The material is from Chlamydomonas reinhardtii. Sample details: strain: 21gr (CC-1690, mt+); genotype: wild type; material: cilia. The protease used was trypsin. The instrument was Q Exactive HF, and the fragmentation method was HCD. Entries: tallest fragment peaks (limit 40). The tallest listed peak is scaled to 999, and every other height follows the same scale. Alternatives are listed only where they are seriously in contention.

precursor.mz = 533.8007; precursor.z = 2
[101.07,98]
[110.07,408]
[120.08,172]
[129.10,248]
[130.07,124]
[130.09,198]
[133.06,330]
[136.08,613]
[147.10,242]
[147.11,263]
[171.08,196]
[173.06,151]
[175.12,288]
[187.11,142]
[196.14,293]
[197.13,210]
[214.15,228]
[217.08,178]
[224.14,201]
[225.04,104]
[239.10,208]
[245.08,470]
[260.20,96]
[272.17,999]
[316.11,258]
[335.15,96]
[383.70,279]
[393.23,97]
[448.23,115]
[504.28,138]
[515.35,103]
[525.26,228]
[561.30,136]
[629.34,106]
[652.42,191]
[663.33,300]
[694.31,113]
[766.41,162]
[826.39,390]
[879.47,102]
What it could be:
  DEAVHAALLK	99%
Modified residues: none; Chemical formula: C47H79N13O15; Intensity explained: 28%; Protein match: Central pair complex 1 (CPC1, Q6J4H1); Location: 226-235; Protein's organism: Chlamydomonas reinhardtii; Precursor neutral mass: 1065.587 Da
Marked peaks: 110.07 is imm H, 129.10 is y1-H2O, 130.09 is y1-NH3, 147.11 is y1, 217.08 is a2, 245.08 is b2, 260.20 is y2, 316.11 is b3, 393.23 is int. HAAL, 515.35 is y5, 652.42 is y6, 694.31 is b7